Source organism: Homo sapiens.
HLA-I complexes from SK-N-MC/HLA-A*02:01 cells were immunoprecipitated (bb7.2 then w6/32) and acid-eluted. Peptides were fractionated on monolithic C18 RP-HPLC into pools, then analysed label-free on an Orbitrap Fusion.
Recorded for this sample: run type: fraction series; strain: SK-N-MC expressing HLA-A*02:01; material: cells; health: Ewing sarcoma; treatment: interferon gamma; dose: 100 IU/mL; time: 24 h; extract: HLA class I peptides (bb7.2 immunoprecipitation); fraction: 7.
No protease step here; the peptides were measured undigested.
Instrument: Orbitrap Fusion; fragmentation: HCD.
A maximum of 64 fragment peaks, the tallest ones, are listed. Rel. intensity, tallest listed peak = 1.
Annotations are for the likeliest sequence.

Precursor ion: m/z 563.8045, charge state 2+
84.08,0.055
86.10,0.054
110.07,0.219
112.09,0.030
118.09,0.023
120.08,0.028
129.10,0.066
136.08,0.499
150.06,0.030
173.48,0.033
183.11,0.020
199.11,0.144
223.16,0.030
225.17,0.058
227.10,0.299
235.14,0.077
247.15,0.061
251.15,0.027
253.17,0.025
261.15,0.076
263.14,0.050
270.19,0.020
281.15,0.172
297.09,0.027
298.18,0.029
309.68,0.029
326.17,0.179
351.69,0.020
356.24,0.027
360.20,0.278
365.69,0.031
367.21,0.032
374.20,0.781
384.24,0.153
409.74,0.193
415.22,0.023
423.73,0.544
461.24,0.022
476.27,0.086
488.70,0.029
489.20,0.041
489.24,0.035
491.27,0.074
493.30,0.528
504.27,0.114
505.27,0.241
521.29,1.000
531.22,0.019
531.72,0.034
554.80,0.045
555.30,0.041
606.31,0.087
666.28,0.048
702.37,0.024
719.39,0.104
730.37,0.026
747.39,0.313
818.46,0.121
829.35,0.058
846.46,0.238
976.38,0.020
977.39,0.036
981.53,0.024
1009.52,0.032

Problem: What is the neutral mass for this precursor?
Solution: Multiplying (m/z − 1.00728) by 2 gives a neutral mass of 1125.594 Da.

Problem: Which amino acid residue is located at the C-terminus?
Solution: The residue is valine (V).

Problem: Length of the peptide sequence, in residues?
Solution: It has 9 residues.

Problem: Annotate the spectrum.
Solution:
- y1, 118.09
- y2, 281.15
- y5, 606.31
- b2, 270.19
- b3, 384.24
- b4, 521.29
- b4(2+), 261.15
- b5(2+), 309.68
- b6, 747.39
- b6(2+), 374.20
- b7, 846.46
- b7(2+), 423.73
- b8, 1009.52
- b8(2+), 505.27
- y2-H2O, 263.14
- b2-NH3, 253.17
- b3-NH3, 367.21
- b4-NH3, 504.27
- b6-NH3, 730.37
- b6-NH3(2+), 365.69
- b7-NH3(2+), 415.22
- a3, 356.24
- a4, 493.30
- a6, 719.39
- a7, 818.46
- a8, 981.53
- precursor-H2O(2+), 554.80
- precursor-NH3(2+), 555.30
- internal-PE-CO, 199.11
- internal-PE, 227.10
- internal-PEV, 326.17
- internal-PEVY, 489.24
- immonium L/I, 86.10
- immonium H, 110.07
- immonium R-NH3, 112.09
- immonium Y, 136.08

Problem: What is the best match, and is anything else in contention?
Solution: RLNHPEVYV (99%)

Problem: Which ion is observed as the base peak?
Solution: m/z: 521.29 | Ion: b4 | Description: the first 4 residues (RLNH), charge 1+

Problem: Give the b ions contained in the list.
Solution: b2, b3, b4, b5, b6, b7 and b8.

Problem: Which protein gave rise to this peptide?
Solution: Serine/threonine-protein kinase SMG1 (SMG1, Q96Q15), residues 1829 to 1837.

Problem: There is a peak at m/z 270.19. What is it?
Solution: m/z: 270.19 | Ion: b2 | Description: the first 2 residues (RL), charge 1+